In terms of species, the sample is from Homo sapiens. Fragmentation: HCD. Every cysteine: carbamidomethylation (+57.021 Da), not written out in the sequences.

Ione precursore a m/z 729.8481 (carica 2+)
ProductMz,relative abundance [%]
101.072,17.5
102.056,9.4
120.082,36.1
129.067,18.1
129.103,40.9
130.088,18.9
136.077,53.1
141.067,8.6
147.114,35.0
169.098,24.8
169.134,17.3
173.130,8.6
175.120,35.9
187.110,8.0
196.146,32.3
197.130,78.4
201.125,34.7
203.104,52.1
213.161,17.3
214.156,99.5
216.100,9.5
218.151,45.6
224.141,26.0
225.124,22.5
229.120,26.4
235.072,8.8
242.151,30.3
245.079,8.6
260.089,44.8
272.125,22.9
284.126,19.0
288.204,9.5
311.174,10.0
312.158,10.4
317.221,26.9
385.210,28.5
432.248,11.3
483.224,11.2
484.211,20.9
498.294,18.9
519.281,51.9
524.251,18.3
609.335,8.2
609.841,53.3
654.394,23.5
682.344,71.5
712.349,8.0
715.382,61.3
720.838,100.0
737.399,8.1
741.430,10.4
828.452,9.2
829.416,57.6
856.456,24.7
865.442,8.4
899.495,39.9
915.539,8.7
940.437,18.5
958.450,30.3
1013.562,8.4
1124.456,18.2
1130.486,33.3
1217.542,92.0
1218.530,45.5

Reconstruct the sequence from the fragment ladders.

The 2+ precursor at m/z 729.8481 corresponds to a neutral mass of 1457.682 Da.

From a start of water plus a proton (19.018), the y ions read from the C-terminal end:
y1 147.114: +128.096 = K
y2 218.151: +71.037 = A
y3 317.221: +99.070 = V
y4 432.248: +115.027 = D
y5 519.281: +87.033 = S
y6 682.344: +163.063 = Y
y7 829.416: +147.072 = F
y8 958.450: +129.034 = E
y(n) 1217.542: +259.092 = a gap consistent with C(+57.02) + V, or M + Q
Last y -> MH+ (whole peptide): 241.15 = a gap consistent with L/I + Q

These steps get as far as {241.15}{259.092}EFYSDVAK, leaving the gaps open.

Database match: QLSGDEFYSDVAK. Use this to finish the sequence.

Gap 241.15 -> QL (241.143)
Gap 259.092 -> SGD (259.080)
Total: 1457.667 Da calculated, 1457.682 Da from the precursor.

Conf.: 99%
Ion assignments:
101.072  a1
102.056  E immonium
120.082  F immonium
129.103  y1-H2O
130.088  y1-NH3
136.077  Y immonium
147.114  y1
201.125  y2-NH3
214.156  a2
218.151  y2
224.141  b2-H2O
225.124  b2-NH3
242.151  b2
245.079  internal DE
260.089  internal SGD
311.174  b3-H2O
312.158  b3-NH3
317.221  y3
432.248  y4
483.224  b5-H2O
484.211  b5-NH3
519.281  y5
682.344  y6
720.838  p-H2O++
829.416  y7
940.437  y8-H2O
958.450  y8
1124.456  b10-H2O
1217.542  y11